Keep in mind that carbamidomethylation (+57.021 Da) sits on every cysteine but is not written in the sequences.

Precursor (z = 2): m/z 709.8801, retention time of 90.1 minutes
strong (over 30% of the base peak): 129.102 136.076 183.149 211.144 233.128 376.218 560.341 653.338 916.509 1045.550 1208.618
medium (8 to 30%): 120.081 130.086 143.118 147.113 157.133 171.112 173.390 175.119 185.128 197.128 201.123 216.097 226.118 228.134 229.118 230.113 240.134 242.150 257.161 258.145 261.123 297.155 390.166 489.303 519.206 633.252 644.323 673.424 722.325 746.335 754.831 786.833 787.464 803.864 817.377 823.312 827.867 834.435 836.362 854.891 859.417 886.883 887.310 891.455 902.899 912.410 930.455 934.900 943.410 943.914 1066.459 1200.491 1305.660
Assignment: LPYEENIAITQK (high)
Modifications: none | Molecular formula: C64H103N15O21 | Theoretical neutral mass: 1417.7453 Da | Precursor mass error: +0.2 ppm | Precursor neutral mass: 1417.746 Da | Order not shown by the fragments: T10-Q11
Identified fragments:
y1-H2O+: 129.102
y1-NH3+: 130.086
Y immonium: 136.076
y1+: 147.113
IA-CO internal: 157.133
a2+: 183.149
IA internal: 185.128
b2+: 211.144
NI internal: 228.134
TQ internal: 230.113
PY-CO internal: 233.128
y2-H2O+: 257.161
y2-NH3+: 258.145
PY internal: 261.123
y3+: 376.218
PYE internal: 390.166
y4+: 489.303
PYEE internal: 519.206
y5+: 560.341
PYEEN internal: 633.252
y11++: 653.338
y6+: 673.424
b6+: 746.335
y7+: 787.464
b7+: 859.417
y8+: 916.509
b8+: 930.455
y9+: 1045.550
y10+: 1208.618
y11+: 1305.660

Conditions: Conditions of this sample: organism: human gut microbiota; material: fecal microbes (stool). The protease used was trypsin. Fragmentation was carried out by HCD, with Orbitrap Fusion as the instrument.